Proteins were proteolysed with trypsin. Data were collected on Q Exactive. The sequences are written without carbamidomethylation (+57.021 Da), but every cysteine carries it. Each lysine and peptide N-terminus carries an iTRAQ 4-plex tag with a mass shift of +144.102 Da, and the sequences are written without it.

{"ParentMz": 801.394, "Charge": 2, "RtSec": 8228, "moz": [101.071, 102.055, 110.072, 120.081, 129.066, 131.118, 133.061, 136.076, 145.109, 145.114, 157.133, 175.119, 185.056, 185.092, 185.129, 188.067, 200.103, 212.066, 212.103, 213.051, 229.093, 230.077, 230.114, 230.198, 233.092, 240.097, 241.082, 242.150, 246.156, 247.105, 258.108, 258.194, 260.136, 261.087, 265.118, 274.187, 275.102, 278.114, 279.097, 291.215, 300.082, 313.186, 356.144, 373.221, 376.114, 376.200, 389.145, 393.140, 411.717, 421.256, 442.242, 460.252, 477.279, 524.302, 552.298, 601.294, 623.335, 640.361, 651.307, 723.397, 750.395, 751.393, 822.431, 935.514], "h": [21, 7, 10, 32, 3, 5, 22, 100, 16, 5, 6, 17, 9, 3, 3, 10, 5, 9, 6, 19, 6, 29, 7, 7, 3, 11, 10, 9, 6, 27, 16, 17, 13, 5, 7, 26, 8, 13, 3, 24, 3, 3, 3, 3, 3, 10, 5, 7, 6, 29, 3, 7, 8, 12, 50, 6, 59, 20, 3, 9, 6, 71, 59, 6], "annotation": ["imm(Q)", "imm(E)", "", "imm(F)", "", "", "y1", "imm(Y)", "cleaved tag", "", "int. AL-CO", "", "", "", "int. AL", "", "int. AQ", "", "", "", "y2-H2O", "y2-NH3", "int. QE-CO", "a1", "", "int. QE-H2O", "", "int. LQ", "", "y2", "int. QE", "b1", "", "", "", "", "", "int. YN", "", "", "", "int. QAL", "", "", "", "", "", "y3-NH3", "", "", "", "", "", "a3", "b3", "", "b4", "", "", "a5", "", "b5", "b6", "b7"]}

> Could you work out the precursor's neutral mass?
(m/z − 1.00728) × 2 = 1600.773 Da.

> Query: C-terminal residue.
Asparagine (N).

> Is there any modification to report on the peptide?
Yes, the peptide carries oxidation on M3.

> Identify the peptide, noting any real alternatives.
LFM[+15.9949]AQALQEYNN (confidence 99%)